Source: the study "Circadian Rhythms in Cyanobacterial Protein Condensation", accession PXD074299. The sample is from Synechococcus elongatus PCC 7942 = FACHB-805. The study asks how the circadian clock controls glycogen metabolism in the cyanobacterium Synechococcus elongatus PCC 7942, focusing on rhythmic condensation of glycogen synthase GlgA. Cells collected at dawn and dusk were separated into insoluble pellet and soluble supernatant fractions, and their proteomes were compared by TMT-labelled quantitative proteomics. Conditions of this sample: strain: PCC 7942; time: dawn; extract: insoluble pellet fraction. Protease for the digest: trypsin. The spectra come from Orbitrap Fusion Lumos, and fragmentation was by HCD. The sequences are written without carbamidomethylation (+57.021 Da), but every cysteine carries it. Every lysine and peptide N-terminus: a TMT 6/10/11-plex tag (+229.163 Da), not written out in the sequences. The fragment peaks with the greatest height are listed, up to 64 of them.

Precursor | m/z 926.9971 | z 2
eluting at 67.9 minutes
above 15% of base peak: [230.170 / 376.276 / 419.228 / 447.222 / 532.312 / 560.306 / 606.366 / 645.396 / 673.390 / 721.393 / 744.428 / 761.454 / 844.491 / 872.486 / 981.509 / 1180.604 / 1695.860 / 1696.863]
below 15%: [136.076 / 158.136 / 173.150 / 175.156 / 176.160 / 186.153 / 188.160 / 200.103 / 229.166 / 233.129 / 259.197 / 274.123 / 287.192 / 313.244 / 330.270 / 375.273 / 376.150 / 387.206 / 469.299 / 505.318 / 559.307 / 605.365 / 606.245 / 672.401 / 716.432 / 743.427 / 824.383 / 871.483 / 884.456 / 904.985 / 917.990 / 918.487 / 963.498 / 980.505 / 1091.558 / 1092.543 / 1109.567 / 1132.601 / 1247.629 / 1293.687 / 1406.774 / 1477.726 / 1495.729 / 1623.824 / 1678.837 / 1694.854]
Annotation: y1 +K (376.276), y2 +E (505.318), y3 +T (606.366), y4 +D (721.393), y5 +Y (884.456), y6 +P (981.509), y7 +Q (1109.567), y8 +A (1180.604), y9 +I (1293.687), y10 +L (1406.774), b1 +G (287.192), b2 +C (447.222), b3 +L (560.306), b4 +I (673.390), b5 +A (744.428), b6 +Q (872.486), b8 +PY (1132.601), b9 +D (1247.629), b11 +TE (1477.726), y6-H2O (963.498), y7-H2O (1091.558), y7-NH3 (1092.543), a1 (259.197), a2 (419.228), a3 (532.312), a4 (645.396), a5 (716.432), a6 (844.491), precursor-H2O^2 (917.990), precursor-NH3^2 (918.487), int(AQ) (200.103), int(CL) (274.123), int(PYD) (376.150), int(CLI) (387.206), int(PYDTE) (606.245), Imm-Y (136.076), tag ion (230.170)
Possible sequences:
  GCLIAQPYDTEK - 99%
Elemental formula: C76[13C]8H135N17[15N]2O25S; Calculated mass: 1851.9806 Da; Precursor error: -0.5 ppm; Explained intensity: 86%; Cleavages seen: 11 of 11; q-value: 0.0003; Observed mass: 1851.980 Da